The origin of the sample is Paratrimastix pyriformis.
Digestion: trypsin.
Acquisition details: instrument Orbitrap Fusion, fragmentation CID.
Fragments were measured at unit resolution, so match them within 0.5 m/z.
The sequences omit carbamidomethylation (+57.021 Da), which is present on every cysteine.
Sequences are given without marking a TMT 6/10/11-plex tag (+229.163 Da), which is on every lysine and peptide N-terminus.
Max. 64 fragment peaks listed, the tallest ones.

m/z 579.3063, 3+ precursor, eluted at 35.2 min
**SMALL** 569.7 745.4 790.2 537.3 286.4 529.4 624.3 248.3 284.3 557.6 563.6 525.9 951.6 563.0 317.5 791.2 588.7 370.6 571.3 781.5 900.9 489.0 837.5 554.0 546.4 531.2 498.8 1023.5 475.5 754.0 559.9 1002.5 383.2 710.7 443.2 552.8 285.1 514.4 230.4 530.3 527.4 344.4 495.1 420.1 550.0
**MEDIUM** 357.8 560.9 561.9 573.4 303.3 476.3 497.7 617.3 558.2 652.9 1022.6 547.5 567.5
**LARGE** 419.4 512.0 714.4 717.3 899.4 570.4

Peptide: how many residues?
Length: 16 residues.

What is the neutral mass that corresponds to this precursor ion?
1734.897 Da, found by subtracting 1.00728 from the m/z and multiplying the difference by 3.

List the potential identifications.
RPAPADGGAPGAGEQR 99%

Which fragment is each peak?
y2 303.3; y7^2 357.8; b6^2 419.4; b8^2 476.3; b9^2 512.0; b3-17 537.3; parent-18^3 573.4; y6 617.3; b12^2 624.3; b13^2 652.9; y7 714.4; b14^2 717.3; b15^2 781.5; b6 837.5; y10 899.4; b8 951.6; b9 1022.6; b9 isotope 1023.5

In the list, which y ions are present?
y2, y6, y7 and y10.

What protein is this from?
Nuclear pore complex protein (PAPYR_5333, A0ABQ8UJ38), residues 933 to 948.

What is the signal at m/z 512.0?
The annotation at m/z 512.0 is b9^2, which stands for the first 9 residues (RPAPADGGA), charge 2+.